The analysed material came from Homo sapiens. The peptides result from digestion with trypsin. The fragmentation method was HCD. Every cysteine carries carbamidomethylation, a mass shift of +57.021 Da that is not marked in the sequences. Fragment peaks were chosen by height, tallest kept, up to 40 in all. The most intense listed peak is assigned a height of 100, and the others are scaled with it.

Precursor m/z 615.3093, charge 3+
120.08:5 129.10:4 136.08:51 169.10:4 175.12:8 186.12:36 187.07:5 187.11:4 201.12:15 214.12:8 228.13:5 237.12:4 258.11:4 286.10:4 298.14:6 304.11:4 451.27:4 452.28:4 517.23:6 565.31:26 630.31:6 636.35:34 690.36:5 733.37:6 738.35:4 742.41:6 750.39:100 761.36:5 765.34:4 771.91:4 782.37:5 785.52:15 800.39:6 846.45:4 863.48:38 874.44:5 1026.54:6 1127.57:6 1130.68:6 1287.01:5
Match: NVTDSLSTYINANYIR (0.99)
Modifications: none | Chemical formula: C80H126N22O28 | Monoisotopic mass: 1842.9112 Da | Share of listed intensity explained: 79% | From protein: Receptor-type tyrosine-protein phosphatase R (PTPRR, Q15256) | Protein positions: 438-453 | Taxon: Homo sapiens | Residues whose order the peaks leave open: N1-V2, T3-S5, Y14-I15
Ions assigned:
| m/z | ion |
|---|---|
| 750.39 | y6 |
| 136.08 | imm Y |
| 863.48 | y7 |
| 186.12 | a2 |
| 636.35 | y5 |
| 565.31 | y4 |
| 201.12 | internal-VT |
| 175.12 | y1 |
| 214.12 | b2 |
| 298.14 | b3-NH3 |
| 630.31 | b6 |
| 733.37 | y6-NH3 |
| 1127.57 | y9 |
| 1026.54 | y8 |
| 800.39 | b8-H2O |
| 517.23 | b5 |
| 228.13 | internal-IN |
| 846.45 | y7-NH3 |
| 286.10 | internal-TDS-H2O |
| 451.27 | y3 |
| 304.11 | internal-TDS |